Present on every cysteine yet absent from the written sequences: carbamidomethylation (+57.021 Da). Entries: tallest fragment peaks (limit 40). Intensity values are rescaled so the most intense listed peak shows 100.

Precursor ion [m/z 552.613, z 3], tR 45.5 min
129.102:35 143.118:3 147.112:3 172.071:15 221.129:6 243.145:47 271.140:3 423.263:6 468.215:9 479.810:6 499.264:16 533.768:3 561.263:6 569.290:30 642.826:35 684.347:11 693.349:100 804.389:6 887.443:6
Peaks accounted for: y1 +K = 147.112, y4 +HSQ = 499.264, y9^2+ = 533.768, y10^2+ +A = 569.290, y11^2+ +F = 642.826, y12^2+ +T = 693.349, b3 +GGG = 172.071, b4 +V = 271.140, y1-H2O = 129.102, y12-H2O^2+ = 684.347, a4 = 243.145
Sequence: GGGVTFAARPQDHSQK
ID confidence: 90%
Close rivals: -
Mods: none; Formula: C70H110N24O23; Calculated monoisotopic mass: 1654.8176 Da; Explained intensity: 87%; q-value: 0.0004; Taxon: Pseudomonas putida; Order not fixed by the main ion series: A8-D12, H13-Q15

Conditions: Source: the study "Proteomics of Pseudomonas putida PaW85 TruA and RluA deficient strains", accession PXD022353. The sample derives from Pseudomonas putida KT2440. Experimental condition: strain: PaW85 (KT2440 isogenic); material: whole cells; genotype: wild type; medium: M9 glucose + casamino acids; time: mid-log phase. Digestion: trypsin. Measured on LTQ Orbitrap XL.